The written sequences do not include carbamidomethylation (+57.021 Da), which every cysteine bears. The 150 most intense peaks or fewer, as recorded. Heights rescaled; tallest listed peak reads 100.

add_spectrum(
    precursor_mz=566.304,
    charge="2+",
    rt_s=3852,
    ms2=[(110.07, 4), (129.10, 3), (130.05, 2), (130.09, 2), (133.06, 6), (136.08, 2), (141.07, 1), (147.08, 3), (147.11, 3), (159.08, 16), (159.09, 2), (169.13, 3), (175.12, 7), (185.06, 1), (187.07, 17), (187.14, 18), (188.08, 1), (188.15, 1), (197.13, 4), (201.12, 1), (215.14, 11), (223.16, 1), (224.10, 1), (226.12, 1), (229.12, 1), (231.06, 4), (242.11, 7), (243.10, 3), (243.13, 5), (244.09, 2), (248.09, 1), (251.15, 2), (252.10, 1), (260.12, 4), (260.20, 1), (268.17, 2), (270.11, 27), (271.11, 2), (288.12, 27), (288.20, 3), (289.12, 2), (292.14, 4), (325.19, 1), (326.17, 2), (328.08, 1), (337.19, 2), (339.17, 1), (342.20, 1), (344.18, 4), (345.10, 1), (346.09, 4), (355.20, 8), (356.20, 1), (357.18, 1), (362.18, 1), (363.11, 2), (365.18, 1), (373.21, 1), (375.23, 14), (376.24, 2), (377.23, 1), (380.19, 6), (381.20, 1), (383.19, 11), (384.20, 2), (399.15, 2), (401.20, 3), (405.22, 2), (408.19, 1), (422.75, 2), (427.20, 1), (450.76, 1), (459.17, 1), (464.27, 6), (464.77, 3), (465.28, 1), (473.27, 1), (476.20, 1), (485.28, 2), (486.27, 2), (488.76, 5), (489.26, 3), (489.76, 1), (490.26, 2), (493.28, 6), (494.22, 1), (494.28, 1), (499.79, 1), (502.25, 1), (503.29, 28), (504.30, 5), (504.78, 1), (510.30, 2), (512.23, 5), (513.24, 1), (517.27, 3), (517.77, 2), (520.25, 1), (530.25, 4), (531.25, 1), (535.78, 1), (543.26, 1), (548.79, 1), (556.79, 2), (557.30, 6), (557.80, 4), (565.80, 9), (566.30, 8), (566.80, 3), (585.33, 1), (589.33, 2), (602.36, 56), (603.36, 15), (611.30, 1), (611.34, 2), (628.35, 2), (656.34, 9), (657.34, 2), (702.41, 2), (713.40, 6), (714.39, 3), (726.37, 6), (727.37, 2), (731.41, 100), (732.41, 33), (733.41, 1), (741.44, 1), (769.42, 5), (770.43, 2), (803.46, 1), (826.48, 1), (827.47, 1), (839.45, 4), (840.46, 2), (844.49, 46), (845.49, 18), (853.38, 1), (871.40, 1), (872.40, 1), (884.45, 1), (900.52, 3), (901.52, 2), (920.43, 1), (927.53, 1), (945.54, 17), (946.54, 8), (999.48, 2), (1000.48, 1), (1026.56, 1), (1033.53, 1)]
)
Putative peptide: DATLEVQSLR, 99%
Chemical formula: C47H82N14O18; Matched intensity: 72%; Backbone bonds with an ion: 8 of 9; Protein match: Aggrecan core protein (ACAN, P16112); Protein's organism: Homo sapiens; Neutral mass: 1130.593 Da; Residues the ladder does not order: D1-A2
Peak identities: y6 = 731.41, y5 = 602.36, y7 = 844.49, y6 isotope = 732.41, y4 = 503.29, b3-18 = 270.11, b3 = 288.12, y7 isotope = 845.49, internal-TL-28 = 187.14, y8 = 945.54, b2 = 187.07, a2 = 159.08, y5 isotope = 603.36, y3 = 375.23, internal-TL = 215.14, b4-18 = 383.19, y8 isotope = 946.54, y1 = 175.12, parent-18^2 = 557.30, y6-18 = 713.40, y8-18^2 = 464.27, y4 isotope = 504.30, b5-18 = 512.23, internal-LE = 243.13, b5 = 530.25, internal-TLE = 344.18, parent-18^2 isotope = 557.80, internal-TL-18 = 197.13, a3 = 260.12, b4 = 401.20, y2 = 288.20, y8-18^2 isotope = 464.77, internal-TLE-18 = 326.17, b3 isotope = 289.12, b3-18 isotope = 271.11, y4-17 = 486.27, y3 isotope = 376.24, y7^2 = 422.75, b4-18 isotope = 384.20, y4-18 = 485.28, y8-18 = 927.53, y5-17 = 585.33, internal-SL = 201.12, y9-18^2 = 499.79, y7-18 = 826.48, internal-EV = 229.12, a5 = 502.25, internal-EVQ-18 = 339.17, b2 isotope = 188.08, internal-LEV = 342.20, y8^2 = 473.27, internal-TL-28 isotope = 188.15, b6-18 = 611.30, b5 isotope = 531.25, b5-18 isotope = 513.24, a4 = 373.21, internal-EVQ = 357.18, y7-17 = 827.47, y6 2nd isotope = 733.41

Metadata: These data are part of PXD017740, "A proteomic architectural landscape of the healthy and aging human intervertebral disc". The sample derives from Homo sapiens. Experimental condition: material: intervertebral disc; extract: 4M guanidine hydrochloride extract, tryptic peptides; fraction: high pH reversed-phase fraction 2. Protease: trypsin. Spectra were acquired by HCD fragmentation; the instrument was Orbitrap Fusion Lumos.